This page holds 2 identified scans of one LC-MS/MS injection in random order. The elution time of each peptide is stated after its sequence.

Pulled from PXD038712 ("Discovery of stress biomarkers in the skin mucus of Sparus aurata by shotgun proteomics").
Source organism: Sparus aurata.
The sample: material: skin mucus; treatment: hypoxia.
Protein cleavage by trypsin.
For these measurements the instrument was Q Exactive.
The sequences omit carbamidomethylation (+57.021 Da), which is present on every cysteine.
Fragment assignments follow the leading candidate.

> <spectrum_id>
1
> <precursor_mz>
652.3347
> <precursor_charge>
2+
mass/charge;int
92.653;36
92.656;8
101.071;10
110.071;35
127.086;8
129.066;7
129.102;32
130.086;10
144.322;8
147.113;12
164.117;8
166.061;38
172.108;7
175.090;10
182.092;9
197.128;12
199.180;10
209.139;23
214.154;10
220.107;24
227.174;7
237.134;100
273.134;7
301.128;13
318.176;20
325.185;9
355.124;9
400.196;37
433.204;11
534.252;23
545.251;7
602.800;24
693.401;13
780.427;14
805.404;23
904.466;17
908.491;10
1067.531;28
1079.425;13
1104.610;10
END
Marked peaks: 110.071 imm H; 129.102 y1-18; 130.086 y1-17; 147.113 y1; 209.139 a2; 237.134 b2; 273.134 HY-28 internal; 301.128 HY internal; 318.176 y3; 400.196 b3; 433.204 y4; 534.252 y5; 602.800 y11^2+; 805.404 y8; 904.466 y9; 1067.531 y10
Shortlist:
* VHYVGTLTN[+0.9840]GNK | firm
Retention time: 27.4 min

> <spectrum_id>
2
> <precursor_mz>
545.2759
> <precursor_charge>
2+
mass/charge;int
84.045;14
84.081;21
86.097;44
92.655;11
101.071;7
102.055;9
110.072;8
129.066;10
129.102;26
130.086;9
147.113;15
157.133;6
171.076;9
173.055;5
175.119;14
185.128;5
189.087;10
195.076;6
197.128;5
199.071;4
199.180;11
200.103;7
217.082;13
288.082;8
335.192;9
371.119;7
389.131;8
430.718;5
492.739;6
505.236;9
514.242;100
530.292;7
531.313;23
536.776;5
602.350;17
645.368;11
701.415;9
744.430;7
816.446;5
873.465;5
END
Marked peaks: 84.081 imm K-17; 129.102 y1-18; 130.086 y1-17; 147.113 y1; 189.087 a2; 199.071 b2-18; 217.082 b2; 288.082 N[+0.9840]GD internal; 335.192 y3; 371.119 b4-18; 389.131 b4; 531.313 y5; 602.350 y6; 701.415 y7; 816.446 y8; 873.465 y9
Shortlist:
* TN[+0.9840]GDVAPVSTK | firm
Retention time: 22.0 min